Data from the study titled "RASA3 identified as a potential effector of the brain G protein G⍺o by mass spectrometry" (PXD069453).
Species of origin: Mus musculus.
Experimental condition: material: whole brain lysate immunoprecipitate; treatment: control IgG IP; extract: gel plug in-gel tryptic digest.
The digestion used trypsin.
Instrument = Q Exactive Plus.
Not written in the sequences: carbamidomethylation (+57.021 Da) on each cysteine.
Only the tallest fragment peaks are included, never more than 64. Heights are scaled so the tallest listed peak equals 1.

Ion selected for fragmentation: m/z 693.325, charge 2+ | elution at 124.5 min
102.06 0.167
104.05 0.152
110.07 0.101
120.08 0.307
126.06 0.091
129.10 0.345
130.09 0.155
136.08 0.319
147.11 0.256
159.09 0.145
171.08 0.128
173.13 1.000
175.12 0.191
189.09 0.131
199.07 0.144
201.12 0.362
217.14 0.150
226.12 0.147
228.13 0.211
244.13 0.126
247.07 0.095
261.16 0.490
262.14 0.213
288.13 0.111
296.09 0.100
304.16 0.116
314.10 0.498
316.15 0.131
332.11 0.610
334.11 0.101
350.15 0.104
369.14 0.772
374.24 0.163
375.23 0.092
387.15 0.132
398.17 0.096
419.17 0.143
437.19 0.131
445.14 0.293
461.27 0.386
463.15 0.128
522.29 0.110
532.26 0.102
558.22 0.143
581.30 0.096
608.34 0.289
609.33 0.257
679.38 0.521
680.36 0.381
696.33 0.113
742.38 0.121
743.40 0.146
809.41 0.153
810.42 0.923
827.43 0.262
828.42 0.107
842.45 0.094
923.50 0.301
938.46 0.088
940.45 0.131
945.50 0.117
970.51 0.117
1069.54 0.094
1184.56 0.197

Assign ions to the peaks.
{"147.11": "y1 +K", "261.16": "y2 +N", "374.24": "y3 +I", "461.27": "y4 +S", "608.34": "y5 +F", "679.38": "y6 +A", "810.42": "y7 +M", "923.50": "y8 +I", "332.11": "b3 +ESD", "463.15": "b4 +M", "129.10": "y1-H2O", "130.09": "y1-NH3", "244.13": "y2-NH3", "199.07": "b2-H2O", "314.10": "b3-H2O", "445.14": "b4-H2O", "558.22": "b5-H2O", "102.06": "a1", "189.09": "a2", "173.13": "internal SI-CO", "201.12": "internal SI", "228.13": "internal IN", "247.07": "internal DM", "334.11": "internal SDM", "350.15": "internal MAF", "437.19": "internal MAFS", "104.05": "immonium M", "120.08": "immonium F"}

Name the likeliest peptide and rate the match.
ESDMIMAFSINK - 99%

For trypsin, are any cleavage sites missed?
Missed sites: 0.

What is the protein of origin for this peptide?
DmX-like protein 2 (Dmxl2, Q8BPN8), residues 2655 to 2666.